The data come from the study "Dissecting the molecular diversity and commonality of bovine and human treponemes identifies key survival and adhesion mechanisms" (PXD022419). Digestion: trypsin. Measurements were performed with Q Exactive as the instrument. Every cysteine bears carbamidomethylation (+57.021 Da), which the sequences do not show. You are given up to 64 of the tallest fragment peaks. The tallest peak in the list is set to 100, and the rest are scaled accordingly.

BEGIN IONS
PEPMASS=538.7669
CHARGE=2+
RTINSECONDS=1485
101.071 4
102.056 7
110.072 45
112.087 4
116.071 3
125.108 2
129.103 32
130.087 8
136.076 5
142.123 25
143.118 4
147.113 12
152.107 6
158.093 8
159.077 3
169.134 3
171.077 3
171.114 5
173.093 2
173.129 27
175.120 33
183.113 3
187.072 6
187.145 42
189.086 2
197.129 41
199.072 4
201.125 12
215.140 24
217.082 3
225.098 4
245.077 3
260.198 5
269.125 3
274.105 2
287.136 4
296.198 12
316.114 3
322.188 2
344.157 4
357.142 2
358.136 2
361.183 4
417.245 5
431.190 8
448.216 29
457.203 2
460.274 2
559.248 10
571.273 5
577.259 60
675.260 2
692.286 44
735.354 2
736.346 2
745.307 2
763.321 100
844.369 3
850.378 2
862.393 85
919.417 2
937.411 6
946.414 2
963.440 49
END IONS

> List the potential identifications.
  ITVADESGER 0.99

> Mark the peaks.
175.120: y_1+
361.183: y_3+
448.216: y_4+
577.259: y_5+
692.286: y_6+
763.321: y_7+
862.393: y_8+
963.440: y_9+
215.140: b_2+
158.093: y_1-NH3+
287.136: y_2-NH3+
344.157: y_3-NH3+
431.190: y_4-NH3+
559.248: y_5-H2O+
675.260: y_6-NH3+
745.307: y_7-H2O+
946.414: y_9-NH3+
197.129: b_2-H2O+
296.198: b_3-H2O+
187.145: a_2+
143.118: internal VA-CO
159.077: internal AD-CO
171.114: internal VA
173.129: internal TV-CO
183.113: internal TV-H2O
187.072: internal AD
189.086: internal ES-CO
199.072: internal ES-H2O
201.125: internal TV
217.082: internal ES
245.077: internal DE
274.105: internal ESG
316.114: internal ADE
102.056: Imm-E
112.087: Imm-R-NH3

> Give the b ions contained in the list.
b2.

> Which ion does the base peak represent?
m/z 763.321 is labelled y_7+, which refers to the last 7 residues (ADESGER), charge 1+.